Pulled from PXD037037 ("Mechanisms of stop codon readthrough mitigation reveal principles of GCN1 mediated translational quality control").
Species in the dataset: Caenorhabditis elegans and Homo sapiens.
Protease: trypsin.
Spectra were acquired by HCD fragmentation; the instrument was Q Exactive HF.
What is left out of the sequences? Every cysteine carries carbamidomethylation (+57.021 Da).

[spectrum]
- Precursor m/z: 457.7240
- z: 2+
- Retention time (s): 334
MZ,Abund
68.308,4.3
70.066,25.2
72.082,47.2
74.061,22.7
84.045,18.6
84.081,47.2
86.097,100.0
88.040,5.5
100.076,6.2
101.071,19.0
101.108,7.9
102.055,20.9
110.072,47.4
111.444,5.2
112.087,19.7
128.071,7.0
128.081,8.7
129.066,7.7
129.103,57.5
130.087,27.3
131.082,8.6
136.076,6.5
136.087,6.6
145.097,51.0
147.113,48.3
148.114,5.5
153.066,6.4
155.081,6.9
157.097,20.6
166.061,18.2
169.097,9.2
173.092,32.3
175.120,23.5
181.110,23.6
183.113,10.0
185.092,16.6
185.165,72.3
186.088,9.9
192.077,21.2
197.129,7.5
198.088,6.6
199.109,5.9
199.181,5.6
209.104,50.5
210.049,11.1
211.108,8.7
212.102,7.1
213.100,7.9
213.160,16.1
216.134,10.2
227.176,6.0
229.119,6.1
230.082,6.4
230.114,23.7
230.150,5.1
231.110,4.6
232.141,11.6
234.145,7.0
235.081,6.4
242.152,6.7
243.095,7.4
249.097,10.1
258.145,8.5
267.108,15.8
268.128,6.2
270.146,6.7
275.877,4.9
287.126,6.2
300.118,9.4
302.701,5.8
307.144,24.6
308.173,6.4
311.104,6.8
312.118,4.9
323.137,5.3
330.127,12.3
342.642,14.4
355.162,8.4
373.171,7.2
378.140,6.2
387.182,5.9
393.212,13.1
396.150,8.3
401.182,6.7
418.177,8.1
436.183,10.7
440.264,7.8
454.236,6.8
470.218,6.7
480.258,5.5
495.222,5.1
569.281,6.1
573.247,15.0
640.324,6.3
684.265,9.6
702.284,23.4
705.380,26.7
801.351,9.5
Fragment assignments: imm V = 72.082, imm E-H2O = 84.045, imm K-NH3 = 84.081, imm L/I = 86.097, imm K = 101.108, imm E = 102.055, imm H = 110.072, y1-H2O = 129.103, y1-NH3 = 130.087, y1 = 147.113, a2 = 185.165, b2 = 213.160, y4++ = 287.126, y2 = 307.144, y5-H2O++ = 342.642, internal EHE-H2O = 378.140, internal EHE = 396.150, y6++ = 401.182, y3-H2O = 418.177, y3 = 436.183, internal VEHE = 495.222, y4 = 573.247, y5 = 702.284, y6 = 801.351
Possible sequences:
1. LVEHECK 99%
PTMs: only the fixed ones | Formula: C38H63N11O13S | Theoretical neutral mass: 913.4328 Da | Precursor error: +0.8 ppm | Share of listed intensity explained: 44% | Bonds covered: 6 of 6 | Source protein: Pre-mRNA-splicing factor SPF27 (bcas-2, Q22417) | Position in protein: 45-51 | Organism: Caenorhabditis elegans | Observed mass: 913.433 Da | Stretches of unproven order: none